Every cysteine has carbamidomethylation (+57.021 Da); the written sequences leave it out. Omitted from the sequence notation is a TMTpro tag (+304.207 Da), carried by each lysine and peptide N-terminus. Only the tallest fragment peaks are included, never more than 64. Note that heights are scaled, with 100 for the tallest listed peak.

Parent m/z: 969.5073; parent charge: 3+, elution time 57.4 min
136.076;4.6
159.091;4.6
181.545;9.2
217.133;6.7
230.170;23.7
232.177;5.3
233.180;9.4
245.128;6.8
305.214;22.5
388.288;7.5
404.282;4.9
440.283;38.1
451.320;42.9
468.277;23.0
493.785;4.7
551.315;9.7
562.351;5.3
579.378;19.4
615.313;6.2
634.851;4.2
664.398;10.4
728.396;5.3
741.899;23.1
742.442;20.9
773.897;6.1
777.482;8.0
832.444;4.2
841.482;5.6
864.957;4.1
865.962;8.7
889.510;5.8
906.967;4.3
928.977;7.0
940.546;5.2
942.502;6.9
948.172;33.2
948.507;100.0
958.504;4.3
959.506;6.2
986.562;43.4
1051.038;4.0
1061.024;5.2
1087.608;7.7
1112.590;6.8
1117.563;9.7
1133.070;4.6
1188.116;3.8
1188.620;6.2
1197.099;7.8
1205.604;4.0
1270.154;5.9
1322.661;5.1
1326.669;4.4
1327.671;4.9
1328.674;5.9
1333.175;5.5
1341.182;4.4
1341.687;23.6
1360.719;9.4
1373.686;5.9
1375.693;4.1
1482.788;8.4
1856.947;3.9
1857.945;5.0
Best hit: YM[+15.9949]LLYGDRVDSWTPFYQK 0.99
Mods: oxidation on M2
Formula: C124[13C]14H202N26[15N]4O36S
Precursor error: +1.1 ppm
Explained intensity: 65%
Cleavages seen: 12 of 17
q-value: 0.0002
Source protein: Contactin-associated protein 1 (Cntnap1, O54991)
Protein positions: 101-118
Residues whose order the peaks leave open: Y5-D7, R8-D10, S11-W12
Peak labels:
immonium Y: 136.076
immonium W: 159.091
intact tag: 305.214
a1: 440.283
y1: 451.320
b1: 468.277
y5(2+): 493.785
b2-CH4SO: 551.315
y2-NH3: 562.351
y2: 579.378
b2: 615.313
b3-CH4SO: 664.398
b3: 728.396
y3: 742.442
b10(2+): 773.897
b4-CH4SO: 777.482
b4: 841.482
y11(2+): 865.962
y4: 889.510
b5-CH4SO: 940.546
parent-CH4SO(3+): 948.172
parent-CH4SO(3+) iso1: 948.507
y5: 986.562
y6: 1087.608
b7-CH4SO: 1112.590
y8: 1360.719
b10-CH4SO: 1482.788
b13-CH4SO: 1856.947
b13-CH4SO iso1: 1857.945

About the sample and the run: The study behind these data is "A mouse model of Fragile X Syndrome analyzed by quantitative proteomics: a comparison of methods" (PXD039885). The specimen is from Mus musculus. Proteins were subjected to digestion with trypsin. Instrument: Orbitrap Eclipse; fragmentation: HCD.